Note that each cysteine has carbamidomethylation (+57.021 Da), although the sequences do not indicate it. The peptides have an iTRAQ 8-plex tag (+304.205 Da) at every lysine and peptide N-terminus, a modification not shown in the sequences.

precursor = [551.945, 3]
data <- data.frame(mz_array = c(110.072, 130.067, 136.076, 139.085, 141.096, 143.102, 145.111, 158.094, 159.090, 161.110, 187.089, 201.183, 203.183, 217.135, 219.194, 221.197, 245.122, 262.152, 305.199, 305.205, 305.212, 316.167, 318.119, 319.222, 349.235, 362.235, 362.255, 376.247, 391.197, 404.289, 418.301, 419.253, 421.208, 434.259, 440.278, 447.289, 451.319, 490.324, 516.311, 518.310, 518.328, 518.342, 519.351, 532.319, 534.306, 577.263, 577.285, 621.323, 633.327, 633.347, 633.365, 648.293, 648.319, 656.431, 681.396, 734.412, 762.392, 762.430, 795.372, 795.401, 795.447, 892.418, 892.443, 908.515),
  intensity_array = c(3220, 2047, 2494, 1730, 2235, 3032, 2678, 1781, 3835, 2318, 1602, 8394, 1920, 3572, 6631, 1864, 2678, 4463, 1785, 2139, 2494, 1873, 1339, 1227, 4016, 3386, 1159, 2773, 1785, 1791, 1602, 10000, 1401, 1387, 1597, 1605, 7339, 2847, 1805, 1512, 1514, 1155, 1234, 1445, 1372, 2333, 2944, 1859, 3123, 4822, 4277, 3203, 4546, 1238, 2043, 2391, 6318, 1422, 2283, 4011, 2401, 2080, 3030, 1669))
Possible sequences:
1) GGVDEPFAWESR, secure, 99%
Theoretical neutral mass: 1652.8101 Da
Matched intensity: 34%
Bond coverage: 10 of 11
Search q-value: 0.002
Ion assignments:
262.152 → y2
391.197 → y3
577.263 → y4
648.319 → y5
795.372 → y6
892.443 → y7
362.235 → b1
419.253 → b2
518.328 → b3
633.347 → b4
762.392 → b5
158.094 → y1-NH3
245.122 → y2-NH3
490.324 → a3
316.167 → int PFA
159.090 → imm W
305.212 → tag ion

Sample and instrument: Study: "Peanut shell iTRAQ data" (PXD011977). Derived from Arachis hypogaea. The protease used was trypsin. The instrument in this experiment was TripleTOF 5600.